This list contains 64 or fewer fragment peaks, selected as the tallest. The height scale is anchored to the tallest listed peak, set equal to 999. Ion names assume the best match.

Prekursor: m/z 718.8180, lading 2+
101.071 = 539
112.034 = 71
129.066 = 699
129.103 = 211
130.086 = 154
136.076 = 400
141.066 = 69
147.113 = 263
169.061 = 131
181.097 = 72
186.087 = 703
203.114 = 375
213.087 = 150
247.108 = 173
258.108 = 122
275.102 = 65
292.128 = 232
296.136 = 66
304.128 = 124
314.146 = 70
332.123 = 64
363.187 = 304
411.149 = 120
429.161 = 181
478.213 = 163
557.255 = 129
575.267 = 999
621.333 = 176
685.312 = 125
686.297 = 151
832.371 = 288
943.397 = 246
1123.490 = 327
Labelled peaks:
147.113	y1 +K
363.187	y3 +SE
478.213	y4 +D
575.267	y5 +P
832.371	y7 +EQ
1123.490	y9 +YQ
129.066	b2 +GA
186.087	b3 +G
314.146	b4 +Q
129.103	y1-H2O
130.086	y1-NH3
557.255	y5-H2O
685.312	y6-H2O
686.297	y6-NH3
943.397	y8-NH3
296.136	b4-H2O
101.071	a2
213.087	int PD
258.108	int QE
292.128	int QY
429.161	int PDSE
136.076	imm Y
Peptide candidates:
#1 GAGQYQEQPDSEK | secure, 99%
Modified residues: none; Theoretical neutral mass: 1435.6216 Da; Precursor error: -0.1 ppm; Cleavages seen: 8 of 12; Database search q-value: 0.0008; Protein match: WYL domain-containing protein (Synpcc7942_2278, Q31KW1); Protein positions: 491-503; Taxon: Synechococcus elongatus; Order not fixed by the main ion series: G1-A2, Y5-Q6, E7-Q8, S11-E12

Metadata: The sample was sourced from Synechococcus elongatus PCC 7942 = FACHB-805. Conditions of this sample: strain: PCC 7942; material: isolated thylakoid membranes; genotype: wild type; medium: BG11; treatment: growth light (40 µmol photons m-2 s-1); time: 14 days. Enzyme used for proteolysis: trypsin. These spectra were measured on Q Exactive.